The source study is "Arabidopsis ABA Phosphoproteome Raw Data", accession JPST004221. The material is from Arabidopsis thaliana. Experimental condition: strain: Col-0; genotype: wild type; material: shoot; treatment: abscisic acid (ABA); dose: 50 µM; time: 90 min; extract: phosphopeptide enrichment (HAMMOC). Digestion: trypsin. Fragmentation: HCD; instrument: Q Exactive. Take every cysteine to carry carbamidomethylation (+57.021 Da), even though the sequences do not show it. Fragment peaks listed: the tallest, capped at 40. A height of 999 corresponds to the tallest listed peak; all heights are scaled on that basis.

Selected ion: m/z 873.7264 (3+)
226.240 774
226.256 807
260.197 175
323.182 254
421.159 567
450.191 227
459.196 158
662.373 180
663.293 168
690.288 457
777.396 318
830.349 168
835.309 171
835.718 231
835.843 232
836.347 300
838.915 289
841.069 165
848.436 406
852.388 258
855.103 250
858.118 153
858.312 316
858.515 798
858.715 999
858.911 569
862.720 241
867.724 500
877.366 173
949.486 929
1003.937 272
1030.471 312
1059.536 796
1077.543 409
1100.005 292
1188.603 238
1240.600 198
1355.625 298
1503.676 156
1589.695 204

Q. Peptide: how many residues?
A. The peptide has 23 residues.

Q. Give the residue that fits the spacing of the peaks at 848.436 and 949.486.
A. Subtraction gives 101.050, which matches the residue mass of threonine (T) (101.048).

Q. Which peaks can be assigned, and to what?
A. 949.486 -> y9+ | 1059.536 -> y10-H2O+ | 421.159 -> b3+ | 867.724 -> p-H2O+++ | 690.288 -> b12++ | 1077.543 -> y10+ | 848.436 -> y8+ | 777.396 -> y7+ | 1030.471 -> b9+ | 836.347 -> b14++ M+1 | 1355.625 -> y12+ | 1100.005 -> y20++ | 852.388 -> p-CH4SO+++ | 323.182 -> b3-H3PO4+ | 835.843 -> b14++ | 450.191 -> b8-H2O++ | 1589.695 -> y14+ | 1240.600 -> y11+ | 662.373 -> y6+ | 260.197 -> y2+ | 877.366 -> b15-H2O++ | 830.349 -> b7+ | 841.069 -> p-H3PO4+++ | 459.196 -> b8++

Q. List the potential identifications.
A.
1. PRS(ph)PPTNSLSM(ox)DYQTADSESVLK [98%]

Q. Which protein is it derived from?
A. Topless-related protein 4 (TPR4, Q27GK7), residues 286 to 308; it is shared, with other genes numbering 2.

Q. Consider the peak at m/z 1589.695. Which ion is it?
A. The annotation at m/z 1589.695 is y14+, which stands for the last 14 residues (SMDYQTADSESVLK), charge 1+.

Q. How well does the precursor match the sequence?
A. The expected m/z is 873.7263, making the error +0.1 ppm.

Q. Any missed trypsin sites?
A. The sequence shows 1: after R2.